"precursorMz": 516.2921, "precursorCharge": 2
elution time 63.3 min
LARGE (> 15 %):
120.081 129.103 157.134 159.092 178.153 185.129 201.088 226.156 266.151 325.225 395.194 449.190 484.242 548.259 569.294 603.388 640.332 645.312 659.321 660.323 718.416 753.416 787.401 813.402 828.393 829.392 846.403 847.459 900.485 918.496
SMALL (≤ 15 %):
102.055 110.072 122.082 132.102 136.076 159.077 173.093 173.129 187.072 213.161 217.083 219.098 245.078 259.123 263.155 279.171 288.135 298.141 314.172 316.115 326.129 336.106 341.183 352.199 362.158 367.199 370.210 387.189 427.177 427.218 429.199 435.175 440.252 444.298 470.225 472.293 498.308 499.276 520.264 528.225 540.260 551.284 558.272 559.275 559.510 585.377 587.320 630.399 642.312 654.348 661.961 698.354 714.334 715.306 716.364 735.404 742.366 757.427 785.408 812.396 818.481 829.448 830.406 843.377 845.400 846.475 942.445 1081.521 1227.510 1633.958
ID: IAEDPKVFL
Confidence: 99%
Modified residues: none | Chemical formula: C49H78N10O14 | Calculated mass: 1030.5699 Da | Protein: Consortin (CNST, Q6PJW8) | Location: 417-425 | Protein's organism: Homo sapiens | Measured neutral mass: 1030.570 Da
Fragment ions:
y1	132.102
y2	279.171
y5	603.388
y6	718.416
y7	847.459
y8	918.496
b2	185.129
b3	314.172
b4	429.199
b6	654.348
b7	753.416
b8	900.485
y7-H2O	829.448
b7-H2O	735.404
a2	157.134
internal-AED	316.115
internal-PKV	325.225
internal-DPK	341.183
internal-DPKV	440.252
internal-EDPK	470.225
internal-PKVF	472.293
imm(E)	102.055
imm(F)	120.081
Probable co-eluting peptide: ALWTGMHTI (2+, m/z 515.26): y3 370.210, y5 558.272, y6 659.321, b6 660.323, y7 845.400

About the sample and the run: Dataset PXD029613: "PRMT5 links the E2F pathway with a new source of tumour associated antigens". The sample was obtained from Homo sapiens. Experimental condition: strain: HCT116; material: colon cancer cells. Digestion enzyme: none used. The experiment used Orbitrap Fusion Lumos as its mass spectrometer.